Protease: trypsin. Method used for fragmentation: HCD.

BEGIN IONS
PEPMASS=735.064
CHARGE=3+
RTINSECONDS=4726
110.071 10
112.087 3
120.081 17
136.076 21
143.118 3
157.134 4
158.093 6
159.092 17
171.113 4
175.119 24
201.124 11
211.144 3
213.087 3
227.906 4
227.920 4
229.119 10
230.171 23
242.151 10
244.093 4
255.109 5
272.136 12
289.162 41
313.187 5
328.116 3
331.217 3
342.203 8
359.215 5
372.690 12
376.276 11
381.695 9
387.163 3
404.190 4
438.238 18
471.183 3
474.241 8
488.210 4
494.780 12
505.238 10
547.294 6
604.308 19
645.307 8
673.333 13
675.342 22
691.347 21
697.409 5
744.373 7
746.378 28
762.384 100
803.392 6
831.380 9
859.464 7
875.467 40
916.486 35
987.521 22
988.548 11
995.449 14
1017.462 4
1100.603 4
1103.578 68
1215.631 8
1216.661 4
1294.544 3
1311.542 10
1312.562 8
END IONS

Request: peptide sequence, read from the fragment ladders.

The precursor appears at m/z 735.064 with charge 3+; its neutral mass is 2202.170 Da.

y ions in order from the C-terminus, measured from water plus a proton (19.018):
y1 175.119: +156.101 = R
y2 289.162: +114.043 = N
y3 404.190: +115.028 = D
y4 505.238: +101.048 = T
y6 675.342: +170.104 = a gap that may be A + V, or G + L/I (this step gives no order)
y7 746.378: +71.036 = A
y8 859.464: +113.086 = L/I
y9 916.486: +57.022 = G
y10 987.521: +71.035 = A
y11 1100.603: +113.082 = L/I
y12 1215.631: +115.028 = D
What remains between the final y ion and the whole peptide (MH+)? 987.55 = unidentified residues

We read the b series from the N-terminus, starting from a proton (1.007):
b? 547.294: +546.287 = a gap that may be M + W, after taking off the terminal +229.16 (this step gives no order)
b? 604.308: +57.014 = G
b? 691.347: +87.039 = S
b? 762.384: +71.037 = A
b? 875.467: +113.083 = L/I
b? 988.548: +113.081 = L/I
b? 1103.578: +115.030 = D
b? 1216.661: +113.083 = L/I

Combined: [546.287 Da]GSALLDLAGLA[170.104 Da]TDNR. These steps give only the mass of each gap. I and L are not distinguished.

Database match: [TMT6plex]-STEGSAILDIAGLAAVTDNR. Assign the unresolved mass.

546.287: [TMT6plex]-STE, 546.285 by calculation
170.104: AV, 170.106 by calculation
Calculated mass 2202.169 Da; observed 2202.170 Da.

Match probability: 0.99
Ion assignments: 112.087 imm R-NH3 | 143.118 internal-GL-CO | 158.093 y1-NH3+ | 171.113 internal-GL | 175.119 y1+ | 201.124 internal-VT | 229.119 internal-LD | 230.171 tag ion | 242.151 internal-IAG | 272.136 y2-NH3+ | 289.162 y2+ | 313.187 internal-AGLA | 342.203 internal-ILD | 387.163 y3-NH3+ | 404.190 y3+ | 488.210 y4-NH3+ | 505.238 y4+ | 547.294 b3+ | 604.308 b4+ | 673.333 b5-H2O+ | 675.342 y6+ | 691.347 b5+ | 744.373 b6-H2O+ | 746.378 y7+ | 762.384 b6+ | 859.464 y8+ | 875.467 b7+ | 916.486 y9+ | 987.521 y10+ | 988.548 b8+ | 1100.603 y11+ | 1103.578 b9+ | 1215.631 y12+ | 1216.661 b10+